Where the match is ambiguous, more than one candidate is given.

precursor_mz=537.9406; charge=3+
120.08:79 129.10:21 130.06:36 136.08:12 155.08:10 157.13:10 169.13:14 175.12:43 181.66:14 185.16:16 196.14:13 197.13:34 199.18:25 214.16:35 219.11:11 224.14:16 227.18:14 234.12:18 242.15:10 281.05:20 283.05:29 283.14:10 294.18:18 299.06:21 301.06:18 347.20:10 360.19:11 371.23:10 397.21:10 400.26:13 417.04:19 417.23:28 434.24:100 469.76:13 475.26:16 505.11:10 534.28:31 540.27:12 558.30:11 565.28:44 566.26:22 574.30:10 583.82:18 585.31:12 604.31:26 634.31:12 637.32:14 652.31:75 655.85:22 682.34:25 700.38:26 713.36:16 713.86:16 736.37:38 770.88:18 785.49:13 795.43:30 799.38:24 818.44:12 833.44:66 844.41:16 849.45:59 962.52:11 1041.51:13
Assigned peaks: y4 at 434.24 | imm(F) at 120.08 | y6 at 652.31 | y5 at 565.28 | y1 at 175.12 | b7-18 at 795.43 | b6-18 at 682.34 | y7 at 799.38 | y9 at 1041.51 | y10^2+ at 585.31 | y6-18 at 634.31 | internal IKE at 371.23 | y3 at 347.20 | y5^2+ at 283.14
Proposed sequence: EEAIKELFSMSATR
Probability correct: 99%
Chemical formula: C69H114N18O24S | Precursor error: +1.6 ppm | Bonds covered: 8 of 13 | From protein: DUF3263 domain-containing protein (Rv0430, P96276) | Organism: Mycobacterium tuberculosis

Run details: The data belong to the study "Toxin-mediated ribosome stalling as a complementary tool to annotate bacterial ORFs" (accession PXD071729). The sample was prepared from Mycobacterium tuberculosis H37Rv. Digestion: trypsin. Which instrument? Orbitrap Eclipse.